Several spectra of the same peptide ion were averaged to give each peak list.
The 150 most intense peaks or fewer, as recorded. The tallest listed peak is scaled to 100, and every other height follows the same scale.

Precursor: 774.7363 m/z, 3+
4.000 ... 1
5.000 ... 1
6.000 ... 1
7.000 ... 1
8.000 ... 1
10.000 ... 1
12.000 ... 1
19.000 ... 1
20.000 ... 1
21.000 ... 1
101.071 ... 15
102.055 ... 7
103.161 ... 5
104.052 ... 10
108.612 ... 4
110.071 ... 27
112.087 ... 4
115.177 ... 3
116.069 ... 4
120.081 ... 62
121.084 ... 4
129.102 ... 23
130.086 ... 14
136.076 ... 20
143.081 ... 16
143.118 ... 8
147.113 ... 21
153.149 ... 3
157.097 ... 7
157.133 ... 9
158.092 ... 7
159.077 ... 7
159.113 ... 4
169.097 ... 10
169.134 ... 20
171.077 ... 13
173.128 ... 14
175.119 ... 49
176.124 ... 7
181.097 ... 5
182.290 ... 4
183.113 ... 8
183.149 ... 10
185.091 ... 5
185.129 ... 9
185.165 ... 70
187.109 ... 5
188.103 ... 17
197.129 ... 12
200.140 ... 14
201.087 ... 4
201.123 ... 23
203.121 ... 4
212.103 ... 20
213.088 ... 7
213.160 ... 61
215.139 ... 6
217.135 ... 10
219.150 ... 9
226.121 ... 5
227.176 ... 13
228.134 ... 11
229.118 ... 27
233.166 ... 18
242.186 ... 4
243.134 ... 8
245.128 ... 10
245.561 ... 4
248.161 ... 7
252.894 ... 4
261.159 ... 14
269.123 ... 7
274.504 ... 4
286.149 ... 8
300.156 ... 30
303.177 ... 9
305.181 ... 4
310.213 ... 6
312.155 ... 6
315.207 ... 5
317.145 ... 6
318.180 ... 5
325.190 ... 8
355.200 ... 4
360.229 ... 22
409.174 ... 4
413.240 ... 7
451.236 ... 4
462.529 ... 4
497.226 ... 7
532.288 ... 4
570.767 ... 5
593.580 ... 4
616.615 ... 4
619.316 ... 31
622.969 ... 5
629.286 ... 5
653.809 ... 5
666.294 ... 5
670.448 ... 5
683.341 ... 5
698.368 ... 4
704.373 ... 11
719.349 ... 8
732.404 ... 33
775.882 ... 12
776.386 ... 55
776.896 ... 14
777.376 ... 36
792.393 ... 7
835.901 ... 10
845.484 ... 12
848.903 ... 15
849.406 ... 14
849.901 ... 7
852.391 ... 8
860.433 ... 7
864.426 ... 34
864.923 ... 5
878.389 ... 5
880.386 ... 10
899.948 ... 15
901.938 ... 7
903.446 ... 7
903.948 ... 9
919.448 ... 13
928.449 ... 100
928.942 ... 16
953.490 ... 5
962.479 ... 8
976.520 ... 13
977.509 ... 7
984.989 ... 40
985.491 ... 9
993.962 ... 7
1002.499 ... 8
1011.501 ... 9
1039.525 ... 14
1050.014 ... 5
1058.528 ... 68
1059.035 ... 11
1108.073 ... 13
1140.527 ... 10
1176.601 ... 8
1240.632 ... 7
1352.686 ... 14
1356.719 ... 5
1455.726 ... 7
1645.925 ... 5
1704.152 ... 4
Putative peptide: IVFLGAGSAGCGIAEMIISQTQR (90%)
Modified residues: none
Matched intensity: 24%
From protein: NAD-dependent malic enzyme (maeA, P26616)
Species: Escherichia coli
Assigned peaks: imm. Q 101.071; imm. E 102.055; imm. M 104.052; imm. R-NH3 112.087; imm. F 120.081; imm. F iso1 121.084; y1-NH3 158.092; y1 175.119; y1 iso1 176.124; a2 185.165; b2 213.160; y2-NH3 286.149; y2 303.177; int. SQT 317.145; int. FLG 318.180; b3 360.229; y4 532.288; y5 619.316; y6 732.404; y7 845.484; y10 1176.601

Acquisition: The sample material stems from Escherichia coli. Fragmented using HCD.